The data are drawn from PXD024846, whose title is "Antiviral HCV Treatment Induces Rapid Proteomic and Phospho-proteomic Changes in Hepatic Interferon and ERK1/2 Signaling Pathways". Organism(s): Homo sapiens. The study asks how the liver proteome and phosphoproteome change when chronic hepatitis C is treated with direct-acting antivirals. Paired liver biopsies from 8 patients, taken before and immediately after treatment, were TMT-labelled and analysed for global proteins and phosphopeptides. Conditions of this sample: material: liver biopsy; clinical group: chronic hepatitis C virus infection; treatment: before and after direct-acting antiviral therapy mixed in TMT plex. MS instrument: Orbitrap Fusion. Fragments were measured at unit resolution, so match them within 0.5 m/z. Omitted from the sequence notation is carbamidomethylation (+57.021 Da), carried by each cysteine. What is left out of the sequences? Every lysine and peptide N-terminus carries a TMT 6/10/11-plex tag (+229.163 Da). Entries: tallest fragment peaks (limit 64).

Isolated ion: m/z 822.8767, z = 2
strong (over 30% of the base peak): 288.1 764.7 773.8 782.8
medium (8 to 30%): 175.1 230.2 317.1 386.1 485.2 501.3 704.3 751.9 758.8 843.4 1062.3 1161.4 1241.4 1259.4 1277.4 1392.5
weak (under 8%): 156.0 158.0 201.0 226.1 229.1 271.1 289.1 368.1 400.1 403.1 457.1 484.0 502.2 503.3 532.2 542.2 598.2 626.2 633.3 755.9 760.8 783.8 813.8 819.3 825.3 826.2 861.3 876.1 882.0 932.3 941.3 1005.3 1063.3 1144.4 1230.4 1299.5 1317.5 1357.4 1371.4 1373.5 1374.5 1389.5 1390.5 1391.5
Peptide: SS(+79.97)VGWDATEDLR
ID confidence: high, 95%
Next best: nothing close
Calculated mass: 1643.7395 Da
Explained intensity: 54%
Source protein: Rho GTPase-activating protein 25 (ARHGAP25, P42331)
Location: 378-389
Order taken from the database: none
Marked peaks: 175.1 y(1) +R | 288.1 y(2) +L | 403.1 y(3) +D | 532.2 y(4) +E | 633.3 y(5) +T | 704.3 y(6) +A | 819.3 y(7) +D | 1005.3 y(8) +W | 503.3 y(8)(2+) | 1062.3 y(9) +G | 1161.4 y(10) +V | 317.1 b(1) +S | 484.0 b(2) +S(+79.97) | 941.3 b(6) | 1357.4 b(10) | 158.0 y(1)-NH3 | 271.1 y(2)-NH3 | 1230.4 y(11)-H3PO4 | 485.2 b(3)-H3PO4 | 542.2 b(4)-H3PO4 | 843.4 b(6)-H3PO4 | 1259.4 b(10)-H3PO4 | 386.1 b(2)-H3PO4 or y(3)-NH3 | 773.8 p-H3PO4(2+) | 813.8 p-H2O(2+) | 1063.3 y(9) iso1